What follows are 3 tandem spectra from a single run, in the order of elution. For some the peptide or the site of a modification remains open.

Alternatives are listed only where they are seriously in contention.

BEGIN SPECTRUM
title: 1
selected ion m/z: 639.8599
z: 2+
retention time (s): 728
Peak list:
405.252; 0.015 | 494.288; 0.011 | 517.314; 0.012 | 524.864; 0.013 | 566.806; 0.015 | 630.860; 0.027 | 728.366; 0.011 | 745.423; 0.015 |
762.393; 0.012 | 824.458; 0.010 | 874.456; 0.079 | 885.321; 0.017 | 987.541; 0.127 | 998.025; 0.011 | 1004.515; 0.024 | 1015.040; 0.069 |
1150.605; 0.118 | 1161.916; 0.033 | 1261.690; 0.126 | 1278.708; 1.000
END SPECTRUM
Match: KYIEEVNKQK
Reliability: secure, 99%
Modified residues: none | Chemical formula: C57H95N15O18 | Precursor error: +5.7 ppm
Marked peaks: 517.314: y4, 745.423: y6, 874.456: y7, 987.541: y8, 1150.605: y9, 405.252: b3, 762.393: b6, 566.806: b9++, 630.860: parent-H2O++, 1278.708: parent

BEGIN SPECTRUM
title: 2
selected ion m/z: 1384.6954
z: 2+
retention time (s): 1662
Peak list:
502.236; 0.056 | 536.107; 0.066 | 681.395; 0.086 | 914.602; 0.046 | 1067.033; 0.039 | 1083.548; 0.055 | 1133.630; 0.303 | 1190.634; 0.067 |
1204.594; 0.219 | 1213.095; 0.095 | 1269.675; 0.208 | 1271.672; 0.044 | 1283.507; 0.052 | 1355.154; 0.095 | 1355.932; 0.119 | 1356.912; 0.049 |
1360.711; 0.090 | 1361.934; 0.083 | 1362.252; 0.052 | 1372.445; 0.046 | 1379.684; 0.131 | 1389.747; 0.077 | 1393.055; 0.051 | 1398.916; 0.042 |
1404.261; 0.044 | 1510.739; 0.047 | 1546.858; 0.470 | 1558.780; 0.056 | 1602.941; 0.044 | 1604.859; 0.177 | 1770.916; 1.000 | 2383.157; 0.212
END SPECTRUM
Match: unidentified

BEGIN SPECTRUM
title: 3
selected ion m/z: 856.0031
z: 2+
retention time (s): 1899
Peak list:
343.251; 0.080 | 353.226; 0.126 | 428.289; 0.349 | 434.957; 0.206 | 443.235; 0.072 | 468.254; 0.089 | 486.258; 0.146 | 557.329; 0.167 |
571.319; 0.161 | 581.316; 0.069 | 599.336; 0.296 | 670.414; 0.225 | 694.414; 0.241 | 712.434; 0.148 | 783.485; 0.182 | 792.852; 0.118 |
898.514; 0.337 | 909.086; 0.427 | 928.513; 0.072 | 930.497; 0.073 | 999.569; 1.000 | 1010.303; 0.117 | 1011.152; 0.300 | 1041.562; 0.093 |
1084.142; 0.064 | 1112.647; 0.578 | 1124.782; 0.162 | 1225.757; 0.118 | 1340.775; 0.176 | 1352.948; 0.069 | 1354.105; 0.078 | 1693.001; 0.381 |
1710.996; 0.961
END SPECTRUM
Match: none found

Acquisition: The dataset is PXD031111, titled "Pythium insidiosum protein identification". Derived from Pythium sp. PV So7. The study profiles the secreted/extracellular proteome (secretome) of the human and animal pathogenic oomycete Pythium insidiosum, strain Pi-S, a clinical isolate. Cell-free culture filtrates from cultures grown at ambient (25 °C) and body (37 °C) temperature were analysed in duplicate to find temperature-responsive secreted proteins. Cell-free culture filtrate from Sabouraud dextrose broth cultures (7 days), concentrated, separated by SDS-PAGE, gel lanes cut and in-gel trypsin digested; nano-LC C18 (45 min gradient), micrOTOF-Q II data-dependent MS/MS; Mascot search against the Pi-S genome. enzyme=trypsin. These spectra were measured on Bruker Daltonics micrOTOF series.